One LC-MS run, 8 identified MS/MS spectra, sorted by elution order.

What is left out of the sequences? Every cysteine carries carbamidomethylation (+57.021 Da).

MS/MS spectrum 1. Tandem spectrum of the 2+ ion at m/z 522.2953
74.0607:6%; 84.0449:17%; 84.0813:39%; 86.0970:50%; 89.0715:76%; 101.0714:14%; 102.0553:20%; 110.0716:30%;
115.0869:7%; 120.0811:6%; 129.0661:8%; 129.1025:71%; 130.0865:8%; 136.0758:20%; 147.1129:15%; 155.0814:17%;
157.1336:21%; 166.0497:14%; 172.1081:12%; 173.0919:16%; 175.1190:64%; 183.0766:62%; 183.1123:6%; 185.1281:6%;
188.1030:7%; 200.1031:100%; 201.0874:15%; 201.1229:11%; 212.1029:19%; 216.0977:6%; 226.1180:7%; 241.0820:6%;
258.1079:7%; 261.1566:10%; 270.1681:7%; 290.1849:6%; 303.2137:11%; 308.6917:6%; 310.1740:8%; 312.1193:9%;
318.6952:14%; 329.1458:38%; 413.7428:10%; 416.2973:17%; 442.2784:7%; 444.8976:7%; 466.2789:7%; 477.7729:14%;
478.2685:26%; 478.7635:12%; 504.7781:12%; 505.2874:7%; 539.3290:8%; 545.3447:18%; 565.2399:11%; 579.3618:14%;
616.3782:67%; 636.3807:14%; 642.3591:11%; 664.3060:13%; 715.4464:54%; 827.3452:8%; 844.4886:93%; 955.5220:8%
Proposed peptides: {"AQEVAELKR": 0.99}
Monoisotopic mass: 1042.5771 Da | Bond coverage: 7 of 8 | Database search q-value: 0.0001
Labelled peaks:
74.0607:6% "?"; 84.0449:17% "E-H2O immonium"; 84.0813:39% "K-NH3 immonium"; 86.0970:50% "L/I immonium"; 89.0715:76% "?"; 101.0714:14% "Q immonium"; 102.0553:20% "E immonium"; 110.0716:30% "?";
115.0869:7% "?"; 120.0811:6% "?"; 129.0661:8% "?"; 129.1025:71% "?"; 130.0865:8% "?"; 136.0758:20% "?"; 147.1129:15% "?"; 155.0814:17% "?";
157.1336:21% "?"; 166.0497:14% "?"; 172.1081:12% "a2"; 173.0919:16% "internal-AE-CO"; 175.1190:64% "y1"; 183.0766:62% "b2-NH3"; 183.1123:6% "?"; 185.1281:6% "?";
188.1030:7% "?"; 200.1031:100% "b2"; 201.0874:15% "internal-AE"; 201.1229:11% "?"; 212.1029:19% "?"; 216.0977:6% "?"; 226.1180:7% "?"; 241.0820:6% "?";
258.1079:7% "internal-QE"; 261.1566:10% "?"; 270.1681:7% "?"; 290.1849:6% "?"; 303.2137:11% "y2"; 308.6917:6% "y5^2+"; 310.1740:8% "?"; 312.1193:9% "b3-NH3";
318.6952:14% "?"; 329.1458:38% "b3"; 413.7428:10% "y7-H2O^2+"; 416.2973:17% "y3"; 442.2784:7% "?"; 444.8976:7% "?"; 466.2789:7% "?"; 477.7729:14% "y8-H2O^2+";
478.2685:26% "y8-NH3^2+"; 478.7635:12% "?"; 504.7781:12% "?"; 505.2874:7% "?"; 539.3290:8% "?"; 545.3447:18% "y4"; 565.2399:11% "?"; 579.3618:14% "?";
616.3782:67% "y5"; 636.3807:14% "?"; 642.3591:11% "?"; 664.3060:13% "?"; 715.4464:54% "y6"; 827.3452:8% "?"; 844.4886:93% "y7"; 955.5220:8% "y8-NH3"

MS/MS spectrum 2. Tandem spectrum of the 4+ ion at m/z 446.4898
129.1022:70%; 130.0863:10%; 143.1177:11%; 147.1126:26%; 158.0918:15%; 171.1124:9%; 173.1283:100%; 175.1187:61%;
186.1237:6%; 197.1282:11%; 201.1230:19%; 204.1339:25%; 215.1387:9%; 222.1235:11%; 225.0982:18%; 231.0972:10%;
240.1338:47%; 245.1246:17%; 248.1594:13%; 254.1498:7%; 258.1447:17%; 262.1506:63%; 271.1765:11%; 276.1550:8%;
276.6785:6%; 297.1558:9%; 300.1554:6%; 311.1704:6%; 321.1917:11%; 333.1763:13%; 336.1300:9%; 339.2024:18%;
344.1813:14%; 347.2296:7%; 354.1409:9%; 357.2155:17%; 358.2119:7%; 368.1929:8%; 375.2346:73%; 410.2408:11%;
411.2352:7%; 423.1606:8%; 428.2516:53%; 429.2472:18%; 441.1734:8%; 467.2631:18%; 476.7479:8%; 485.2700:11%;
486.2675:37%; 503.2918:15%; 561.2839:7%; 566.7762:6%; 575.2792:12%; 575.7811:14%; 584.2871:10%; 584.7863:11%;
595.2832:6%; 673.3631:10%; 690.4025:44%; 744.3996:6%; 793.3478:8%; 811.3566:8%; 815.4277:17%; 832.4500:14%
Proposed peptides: {"EKVAGIESHSELQISR": 0.99}
Monoisotopic mass: 1781.9272 Da | Bond coverage: 10 of 15 | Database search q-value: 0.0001
Labelled peaks:
129.1022:70% "?"; 130.0863:10% "?"; 143.1177:11% "internal-VA-CO"; 147.1126:26% "?"; 158.0918:15% "y1-NH3"; 171.1124:9% "internal-VA"; 173.1283:100% "internal-IS-CO"; 175.1187:61% "y1";
186.1237:6% "?"; 197.1282:11% "?"; 201.1230:19% "internal-IS"; 204.1339:25% "?"; 215.1387:9% "?"; 222.1235:11% "?"; 225.0982:18% "internal-SH"; 231.0972:10% "?";
240.1338:47% "b2-H2O"; 245.1246:17% "y2-NH3"; 248.1594:13% "?"; 254.1498:7% "?"; 258.1447:17% "b2"; 262.1506:63% "y2"; 271.1765:11% "?"; 276.1550:8% "?";
276.6785:6% "?"; 297.1558:9% "?"; 300.1554:6% "internal-GIE"; 311.1704:6% "?"; 321.1917:11% "?"; 333.1763:13% "?"; 336.1300:9% "internal-ESH-H2O"; 339.2024:18% "b3-H2O";
344.1813:14% "?"; 347.2296:7% "?"; 354.1409:9% "internal-ESH"; 357.2155:17% "b3"; 358.2119:7% "y3-NH3"; 368.1929:8% "?"; 375.2346:73% "y3"; 410.2408:11% "b4-H2O";
411.2352:7% "?"; 423.1606:8% "?"; 428.2516:53% "b4"; 429.2472:18% "?"; 441.1734:8% "internal-ESHS"; 467.2631:18% "b5-H2O"; 476.7479:8% "y8-NH3^2+"; 485.2700:11% "b5";
486.2675:37% "y4-NH3"; 503.2918:15% "y4"; 561.2839:7% "?"; 566.7762:6% "?"; 575.2792:12% "b11-H2O^2+"; 575.7811:14% "b11-H2O^2+ isotope"; 584.2871:10% "b11^2+"; 584.7863:11% "y10-NH3^2+";
595.2832:6% "?"; 673.3631:10% "?"; 690.4025:44% "?"; 744.3996:6% "?"; 793.3478:8% "?"; 811.3566:8% "?"; 815.4277:17% "y7-NH3"; 832.4500:14% "y7"

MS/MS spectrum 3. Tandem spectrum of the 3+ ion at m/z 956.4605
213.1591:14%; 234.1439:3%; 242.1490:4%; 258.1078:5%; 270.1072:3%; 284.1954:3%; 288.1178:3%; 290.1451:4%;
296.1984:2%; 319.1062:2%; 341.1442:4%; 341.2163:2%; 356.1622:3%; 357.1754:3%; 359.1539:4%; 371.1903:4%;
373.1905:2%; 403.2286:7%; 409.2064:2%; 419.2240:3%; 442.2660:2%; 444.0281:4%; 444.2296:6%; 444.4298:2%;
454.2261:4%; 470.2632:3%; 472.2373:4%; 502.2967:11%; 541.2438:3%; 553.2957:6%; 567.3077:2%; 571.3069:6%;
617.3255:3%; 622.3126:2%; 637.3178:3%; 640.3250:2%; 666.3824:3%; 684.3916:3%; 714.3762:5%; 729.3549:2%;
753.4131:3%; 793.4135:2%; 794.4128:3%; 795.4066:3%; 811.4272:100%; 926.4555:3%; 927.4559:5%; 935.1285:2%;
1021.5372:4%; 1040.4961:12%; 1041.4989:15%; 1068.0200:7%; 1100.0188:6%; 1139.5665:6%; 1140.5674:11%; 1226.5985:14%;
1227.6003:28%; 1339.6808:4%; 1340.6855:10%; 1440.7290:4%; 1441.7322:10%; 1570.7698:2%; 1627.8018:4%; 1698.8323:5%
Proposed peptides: {"[-17.0265]-QMLQGKPLADTM[+15.9949]RPDTLQDYFGQSK": 0.90}
Monoisotopic mass: 2866.3630 Da | Bond coverage: 6 of 24 | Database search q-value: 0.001
Labelled peaks:
213.1591:14% "?"; 234.1439:3% "y2"; 242.1490:4% "?"; 258.1078:5% "?"; 270.1072:3% "?"; 284.1954:3% "?"; 288.1178:3% "?"; 290.1451:4% "?";
296.1984:2% "?"; 319.1062:2% "?"; 341.1442:4% "?"; 341.2163:2% "?"; 356.1622:3% "b3"; 357.1754:3% "?"; 359.1539:4% "?"; 371.1903:4% "?";
373.1905:2% "?"; 403.2286:7% "?"; 409.2064:2% "?"; 419.2240:3% "y4"; 442.2660:2% "?"; 444.0281:4% "?"; 444.2296:6% "?"; 444.4298:2% "?";
454.2261:4% "?"; 470.2632:3% "?"; 472.2373:4% "?"; 502.2967:11% "?"; 541.2438:3% "b5"; 553.2957:6% "?"; 567.3077:2% "?"; 571.3069:6% "?";
617.3255:3% "?"; 622.3126:2% "?"; 637.3178:3% "?"; 640.3250:2% "?"; 666.3824:3% "?"; 684.3916:3% "?"; 714.3762:5% "?"; 729.3549:2% "y6";
753.4131:3% "?"; 793.4135:2% "?"; 794.4128:3% "?"; 795.4066:3% "?"; 811.4272:100% "?"; 926.4555:3% "?"; 927.4559:5% "?"; 935.1285:2% "parent-CH4SO^3+";
1021.5372:4% "?"; 1040.4961:12% "?"; 1041.4989:15% "?"; 1068.0200:7% "y19-CH4SO^2+"; 1100.0188:6% "y19^2+"; 1139.5665:6% "?"; 1140.5674:11% "?"; 1226.5985:14% "?";
1227.6003:28% "?"; 1339.6808:4% "?"; 1340.6855:10% "?"; 1440.7290:4% "?"; 1441.7322:10% "?"; 1570.7698:2% "?"; 1627.8018:4% "?"; 1698.8323:5% "?"
Probable co-eluting peptide: VLAGETLSVNDPPDVLDR [z=2] - b2 213.1591, b3 284.1954, y2 290.1451, b4 341.2163, y3 403.2286, b5 470.2632, y4 502.2967, b6 571.3069, y5 617.3255, b7 684.3916, y6 714.3762, y7 811.4272, y8 926.4555, y9 1040.4961, y10 1139.5665, y11 1226.5985, y12 1339.6808, y13 1440.7290

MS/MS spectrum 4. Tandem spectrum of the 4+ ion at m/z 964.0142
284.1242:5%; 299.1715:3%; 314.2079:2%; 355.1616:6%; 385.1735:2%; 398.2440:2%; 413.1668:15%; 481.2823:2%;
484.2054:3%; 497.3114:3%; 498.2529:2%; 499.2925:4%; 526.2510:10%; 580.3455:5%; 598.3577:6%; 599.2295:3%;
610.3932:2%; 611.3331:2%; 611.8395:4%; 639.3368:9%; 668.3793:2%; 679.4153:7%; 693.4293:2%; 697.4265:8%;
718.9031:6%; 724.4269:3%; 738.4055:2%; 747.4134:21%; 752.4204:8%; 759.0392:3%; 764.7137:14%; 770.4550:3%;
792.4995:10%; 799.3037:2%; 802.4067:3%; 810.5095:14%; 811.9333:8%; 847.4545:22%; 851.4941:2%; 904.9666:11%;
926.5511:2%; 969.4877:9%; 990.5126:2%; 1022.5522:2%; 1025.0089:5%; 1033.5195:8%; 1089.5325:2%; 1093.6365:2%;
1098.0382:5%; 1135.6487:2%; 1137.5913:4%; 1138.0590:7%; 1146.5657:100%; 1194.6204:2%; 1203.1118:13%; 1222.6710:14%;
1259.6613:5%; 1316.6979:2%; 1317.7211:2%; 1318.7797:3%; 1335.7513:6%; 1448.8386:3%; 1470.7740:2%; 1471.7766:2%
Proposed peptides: {"TVLGQVVLPGEELLLPEQEDAEGPGGAVERPLSLNAR": 0.99}
Monoisotopic mass: 3852.0269 Da | Bond coverage: 20 of 36 | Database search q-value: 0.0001
Labelled peaks:
284.1242:5% "internal-PGE"; 299.1715:3% "internal-LGQ"; 314.2079:2% "b3"; 355.1616:6% "internal-PEQ"; 385.1735:2% "?"; 398.2440:2% "?"; 413.1668:15% "internal-PGEE"; 481.2823:2% "b5-H2O";
484.2054:3% "internal-PEQE"; 497.3114:3% "?"; 498.2529:2% "?"; 499.2925:4% "b5"; 526.2510:10% "internal-PGEEL"; 580.3455:5% "b6-H2O"; 598.3577:6% "b6"; 599.2295:3% "internal-PEQED";
610.3932:2% "?"; 611.3331:2% "?"; 611.8395:4% "?"; 639.3368:9% "internal-PGEELL"; 668.3793:2% "?"; 679.4153:7% "b7-H2O"; 693.4293:2% "?"; 697.4265:8% "b7";
718.9031:6% "y14^2+"; 724.4269:3% "?"; 738.4055:2% "y15-H2O^2+"; 747.4134:21% "y15^2+"; 752.4204:8% "?"; 759.0392:3% "?"; 764.7137:14% "y22^3+"; 770.4550:3% "y7";
792.4995:10% "b8-H2O"; 799.3037:2% "?"; 802.4067:3% "y23^3+"; 810.5095:14% "b8"; 811.9333:8% "y16^2+"; 847.4545:22% "y17^2+"; 851.4941:2% "?"; 904.9666:11% "y18^2+";
926.5511:2% "y8"; 969.4877:9% "y19^2+"; 990.5126:2% "?"; 1022.5522:2% "?"; 1025.0089:5% "y20-NH3^2+"; 1033.5195:8% "y20^2+"; 1089.5325:2% "y21-NH3^2+"; 1093.6365:2% "b11";
1098.0382:5% "y21^2+"; 1135.6487:2% "?"; 1137.5913:4% "?"; 1138.0590:7% "y22-NH3^2+"; 1146.5657:100% "y22^2+"; 1194.6204:2% "?"; 1203.1118:13% "y23^2+"; 1222.6710:14% "b12";
1259.6613:5% "y24^2+"; 1316.6979:2% "?"; 1317.7211:2% "?"; 1318.7797:3% "?"; 1335.7513:6% "b13"; 1448.8386:3% "b14"; 1470.7740:2% "?"; 1471.7766:2% "?"

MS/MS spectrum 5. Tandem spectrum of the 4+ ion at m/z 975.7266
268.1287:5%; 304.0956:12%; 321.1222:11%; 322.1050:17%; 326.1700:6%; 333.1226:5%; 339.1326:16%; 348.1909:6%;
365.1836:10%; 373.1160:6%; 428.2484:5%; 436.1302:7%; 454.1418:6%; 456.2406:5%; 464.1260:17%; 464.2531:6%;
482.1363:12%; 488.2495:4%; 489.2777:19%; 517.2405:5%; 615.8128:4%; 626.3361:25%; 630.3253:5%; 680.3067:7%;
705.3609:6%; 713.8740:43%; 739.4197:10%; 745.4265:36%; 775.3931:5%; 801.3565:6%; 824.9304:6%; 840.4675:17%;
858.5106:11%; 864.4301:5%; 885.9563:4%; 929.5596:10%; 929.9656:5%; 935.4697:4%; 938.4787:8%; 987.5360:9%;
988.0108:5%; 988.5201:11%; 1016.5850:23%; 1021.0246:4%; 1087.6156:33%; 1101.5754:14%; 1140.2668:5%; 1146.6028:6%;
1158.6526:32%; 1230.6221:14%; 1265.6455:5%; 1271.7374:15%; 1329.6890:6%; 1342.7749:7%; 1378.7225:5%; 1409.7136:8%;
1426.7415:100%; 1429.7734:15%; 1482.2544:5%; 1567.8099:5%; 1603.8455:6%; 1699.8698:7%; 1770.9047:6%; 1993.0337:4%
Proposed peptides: {"SM[+15.9949]SCPSTGLTEDILTHIGNVASSVPVENFTIHGGLSR": 0.90}
Monoisotopic mass: 3898.8830 Da | Bond coverage: 15 of 36 | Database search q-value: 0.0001
Labelled peaks:
268.1287:5% "?"; 304.0956:12% "b3-H2O"; 321.1222:11% "?"; 322.1050:17% "b3"; 326.1700:6% "internal-PVE"; 333.1226:5% "?"; 339.1326:16% "?"; 348.1909:6% "?";
365.1836:10% "?"; 373.1160:6% "?"; 428.2484:5% "?"; 436.1302:7% "?"; 454.1418:6% "a4"; 456.2406:5% "?"; 464.1260:17% "b4-H2O"; 464.2531:6% "?";
482.1363:12% "b4"; 488.2495:4% "?"; 489.2777:19% "y5"; 517.2405:5% "?"; 615.8128:4% "y11^2+"; 626.3361:25% "y6"; 630.3253:5% "?"; 680.3067:7% "?";
705.3609:6% "y13-NH3^2+"; 713.8740:43% "y13^2+"; 739.4197:10% "y7"; 745.4265:36% "?"; 775.3931:5% "?"; 801.3565:6% "?"; 824.9304:6% "?"; 840.4675:17% "y8";
858.5106:11% "?"; 864.4301:5% "?"; 885.9563:4% "y17^2+"; 929.5596:10% "?"; 929.9656:5% "?"; 935.4697:4% "?"; 938.4787:8% "?"; 987.5360:9% "y9";
988.0108:5% "?"; 988.5201:11% "y28^3+"; 1016.5850:23% "?"; 1021.0246:4% "y20^2+"; 1087.6156:33% "?"; 1101.5754:14% "y10"; 1140.2668:5% "y33^3+"; 1146.6028:6% "?";
1158.6526:32% "?"; 1230.6221:14% "y11"; 1265.6455:5% "?"; 1271.7374:15% "?"; 1329.6890:6% "y12"; 1342.7749:7% "?"; 1378.7225:5% "?"; 1409.7136:8% "y13-NH3";
1426.7415:100% "y13"; 1429.7734:15% "?"; 1482.2544:5% "y28^2+"; 1567.8099:5% "?"; 1603.8455:6% "?"; 1699.8698:7% "y16"; 1770.9047:6% "y17"; 1993.0337:4% "?"

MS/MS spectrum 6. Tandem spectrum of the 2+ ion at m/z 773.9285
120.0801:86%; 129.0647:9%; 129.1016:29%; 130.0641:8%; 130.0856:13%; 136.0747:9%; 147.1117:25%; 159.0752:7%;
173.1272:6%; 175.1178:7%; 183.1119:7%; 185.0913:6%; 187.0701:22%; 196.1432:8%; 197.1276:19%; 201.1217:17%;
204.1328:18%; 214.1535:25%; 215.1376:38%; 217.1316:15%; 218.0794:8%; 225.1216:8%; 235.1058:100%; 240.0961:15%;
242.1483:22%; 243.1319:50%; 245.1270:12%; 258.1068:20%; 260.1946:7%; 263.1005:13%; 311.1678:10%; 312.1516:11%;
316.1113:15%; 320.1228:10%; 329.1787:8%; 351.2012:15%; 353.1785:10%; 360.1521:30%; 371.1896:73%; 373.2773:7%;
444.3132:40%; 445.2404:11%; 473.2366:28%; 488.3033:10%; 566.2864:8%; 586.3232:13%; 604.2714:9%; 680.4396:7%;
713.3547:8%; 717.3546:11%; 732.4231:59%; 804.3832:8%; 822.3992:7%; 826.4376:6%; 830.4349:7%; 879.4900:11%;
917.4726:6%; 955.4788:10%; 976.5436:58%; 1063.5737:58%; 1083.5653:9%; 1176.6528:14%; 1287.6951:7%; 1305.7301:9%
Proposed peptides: {"LEQISPFPFDLIK": 0.99}
Monoisotopic mass: 1545.8443 Da | Bond coverage: 10 of 12 | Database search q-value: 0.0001
Labelled peaks:
120.0801:86% "F immonium"; 129.0647:9% "?"; 129.1016:29% "y1-H2O"; 130.0641:8% "?"; 130.0856:13% "y1-NH3"; 136.0747:9% "?"; 147.1117:25% "y1"; 159.0752:7% "?";
173.1272:6% "internal-IS-CO"; 175.1178:7% "?"; 183.1119:7% "internal-IS-H2O"; 185.0913:6% "internal-SP"; 187.0701:22% "?"; 196.1432:8% "?"; 197.1276:19% "?"; 201.1217:17% "internal-IS";
204.1328:18% "?"; 214.1535:25% "internal-QI-CO"; 215.1376:38% "a2"; 217.1316:15% "internal-PF-CO"; 218.0794:8% "?"; 225.1216:8% "b2-H2O"; 235.1058:100% "internal-FD-CO"; 240.0961:15% "internal-EQ-H2O";
242.1483:22% "internal-QI"; 243.1319:50% "b2"; 245.1270:12% "internal-PF"; 258.1068:20% "internal-EQ"; 260.1946:7% "y2"; 263.1005:13% "internal-FD"; 311.1678:10% "internal-QIS-H2O"; 312.1516:11% "?";
316.1113:15% "?"; 320.1228:10% "?"; 329.1787:8% "internal-QIS"; 351.2012:15% "?"; 353.1785:10% "b3-H2O"; 360.1521:30% "internal-PFD"; 371.1896:73% "b3"; 373.2773:7% "y3";
444.3132:40% "?"; 445.2404:11% "internal-ISPF"; 473.2366:28% "internal-PFDL"; 488.3033:10% "y4"; 566.2864:8% "?"; 586.3232:13% "?"; 604.2714:9% "internal-PFPFD"; 680.4396:7% "?";
713.3547:8% "?"; 717.3546:11% "internal-PFPFDL"; 732.4231:59% "y6"; 804.3832:8% "?"; 822.3992:7% "?"; 826.4376:6% "?"; 830.4349:7% "?"; 879.4900:11% "y7";
917.4726:6% "?"; 955.4788:10% "?"; 976.5436:58% "y8"; 1063.5737:58% "y9"; 1083.5653:9% "?"; 1176.6528:14% "y10"; 1287.6951:7% "y11-NH3"; 1305.7301:9% "?"

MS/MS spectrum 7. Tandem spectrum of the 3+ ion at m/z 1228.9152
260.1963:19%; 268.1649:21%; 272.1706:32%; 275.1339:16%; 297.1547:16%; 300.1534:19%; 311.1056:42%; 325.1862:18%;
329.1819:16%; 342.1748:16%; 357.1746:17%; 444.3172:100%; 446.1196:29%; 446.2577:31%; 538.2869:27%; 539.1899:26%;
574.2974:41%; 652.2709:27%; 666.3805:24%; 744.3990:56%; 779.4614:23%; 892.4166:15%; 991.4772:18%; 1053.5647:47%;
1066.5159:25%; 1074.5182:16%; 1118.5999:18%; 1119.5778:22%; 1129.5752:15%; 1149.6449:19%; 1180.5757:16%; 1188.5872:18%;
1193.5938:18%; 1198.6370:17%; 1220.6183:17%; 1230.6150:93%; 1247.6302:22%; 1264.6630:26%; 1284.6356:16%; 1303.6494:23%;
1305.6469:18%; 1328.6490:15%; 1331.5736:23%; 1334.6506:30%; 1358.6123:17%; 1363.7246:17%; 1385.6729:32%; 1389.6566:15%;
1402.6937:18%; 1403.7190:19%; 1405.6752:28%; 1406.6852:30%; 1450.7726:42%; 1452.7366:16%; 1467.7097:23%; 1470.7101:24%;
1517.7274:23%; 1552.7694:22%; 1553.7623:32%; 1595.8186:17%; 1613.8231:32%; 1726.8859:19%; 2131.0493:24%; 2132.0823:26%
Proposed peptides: {"YM[+15.9949]NNITYYFDNVSSTELYSVDQELLKDYIK": 0.90}
Monoisotopic mass: 3683.7229 Da | Bond coverage: 14 of 29 | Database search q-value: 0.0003
Labelled peaks:
260.1963:19% "y2"; 268.1649:21% "?"; 272.1706:32% "?"; 275.1339:16% "?"; 297.1547:16% "?"; 300.1534:19% "?"; 311.1056:42% "b2"; 325.1862:18% "y5-NH3^2+";
329.1819:16% "internal-NIT"; 342.1748:16% "internal-NNI"; 357.1746:17% "?"; 444.3172:100% "?"; 446.1196:29% "?"; 446.2577:31% "?"; 538.2869:27% "y4"; 539.1899:26% "b4";
574.2974:41% "?"; 652.2709:27% "b5"; 666.3805:24% "y5"; 744.3990:56% "?"; 779.4614:23% "y6"; 892.4166:15% "?"; 991.4772:18% "?"; 1053.5647:47% "?";
1066.5159:25% "?"; 1074.5182:16% "?"; 1118.5999:18% "?"; 1119.5778:22% "?"; 1129.5752:15% "?"; 1149.6449:19% "y9"; 1180.5757:16% "?"; 1188.5872:18% "?";
1193.5938:18% "?"; 1198.6370:17% "?"; 1220.6183:17% "?"; 1230.6150:93% "?"; 1247.6302:22% "y10-NH3"; 1264.6630:26% "y10"; 1284.6356:16% "?"; 1303.6494:23% "y22^2+";
1305.6469:18% "?"; 1328.6490:15% "?"; 1331.5736:23% "?"; 1334.6506:30% "?"; 1358.6123:17% "?"; 1363.7246:17% "y11"; 1385.6729:32% "?"; 1389.6566:15% "?";
1402.6937:18% "?"; 1403.7190:19% "?"; 1405.6752:28% "?"; 1406.6852:30% "?"; 1450.7726:42% "y12"; 1452.7366:16% "?"; 1467.7097:23% "?"; 1470.7101:24% "?";
1517.7274:23% "?"; 1552.7694:22% "?"; 1553.7623:32% "?"; 1595.8186:17% "y13-H2O"; 1613.8231:32% "y13"; 1726.8859:19% "?"; 2131.0493:24% "y18"; 2132.0823:26% "?"

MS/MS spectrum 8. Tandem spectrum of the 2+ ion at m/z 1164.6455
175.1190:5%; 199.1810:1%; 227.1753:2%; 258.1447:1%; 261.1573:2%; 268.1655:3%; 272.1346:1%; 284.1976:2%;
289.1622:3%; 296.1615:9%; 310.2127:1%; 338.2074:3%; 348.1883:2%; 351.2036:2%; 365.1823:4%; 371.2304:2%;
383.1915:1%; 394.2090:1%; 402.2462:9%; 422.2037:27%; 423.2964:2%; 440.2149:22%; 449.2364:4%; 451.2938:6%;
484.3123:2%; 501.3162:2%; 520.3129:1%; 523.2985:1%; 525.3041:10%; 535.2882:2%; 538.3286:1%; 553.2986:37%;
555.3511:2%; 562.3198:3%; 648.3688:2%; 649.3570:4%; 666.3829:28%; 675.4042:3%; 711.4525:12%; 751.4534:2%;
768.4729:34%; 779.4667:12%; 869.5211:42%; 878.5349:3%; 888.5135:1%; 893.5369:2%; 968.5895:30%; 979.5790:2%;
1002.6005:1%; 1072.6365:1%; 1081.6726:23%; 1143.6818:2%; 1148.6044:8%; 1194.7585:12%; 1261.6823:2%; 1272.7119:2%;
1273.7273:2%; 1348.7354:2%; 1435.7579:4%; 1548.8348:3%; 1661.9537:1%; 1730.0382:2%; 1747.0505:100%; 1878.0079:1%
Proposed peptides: {"[-17.0265]-QIIISEIISSLPSIVNDKYGR": 0.90}
Monoisotopic mass: 2327.2737 Da | Bond coverage: 11 of 20 | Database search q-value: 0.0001
Labelled peaks:
175.1190:5% "y1"; 199.1810:1% "?"; 227.1753:2% "?"; 258.1447:1% "?"; 261.1573:2% "?"; 268.1655:3% "?"; 272.1346:1% "?"; 284.1976:2% "?";
289.1622:3% "?"; 296.1615:9% "?"; 310.2127:1% "a3"; 338.2074:3% "b3"; 348.1883:2% "?"; 351.2036:2% "?"; 365.1823:4% "?"; 371.2304:2% "?";
383.1915:1% "?"; 394.2090:1% "?"; 402.2462:9% "?"; 422.2037:27% "?"; 423.2964:2% "a4"; 440.2149:22% "?"; 449.2364:4% "?"; 451.2938:6% "b4";
484.3123:2% "?"; 501.3162:2% "?"; 520.3129:1% "b5-H2O"; 523.2985:1% "y4"; 525.3041:10% "?"; 535.2882:2% "?"; 538.3286:1% "b5"; 553.2986:37% "?";
555.3511:2% "?"; 562.3198:3% "?"; 648.3688:2% "?"; 649.3570:4% "b6-H2O"; 666.3829:28% "?"; 675.4042:3% "?"; 711.4525:12% "?"; 751.4534:2% "?";
768.4729:34% "?"; 779.4667:12% "?"; 869.5211:42% "?"; 878.5349:3% "?"; 888.5135:1% "?"; 893.5369:2% "b8"; 968.5895:30% "?"; 979.5790:2% "?";
1002.6005:1% "?"; 1072.6365:1% "?"; 1081.6726:23% "?"; 1143.6818:2% "?"; 1148.6044:8% "y10"; 1194.7585:12% "?"; 1261.6823:2% "y11"; 1272.7119:2% "?";
1273.7273:2% "?"; 1348.7354:2% "y12"; 1435.7579:4% "y13"; 1548.8348:3% "y14"; 1661.9537:1% "y15"; 1730.0382:2% "?"; 1747.0505:100% "?"; 1878.0079:1% "y17"

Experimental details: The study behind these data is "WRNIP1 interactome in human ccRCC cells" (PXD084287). Organism(s): Homo sapiens. Proteins were digested with trypsin. Precursors were fragmented using HCD; instrument: Q Exactive HF.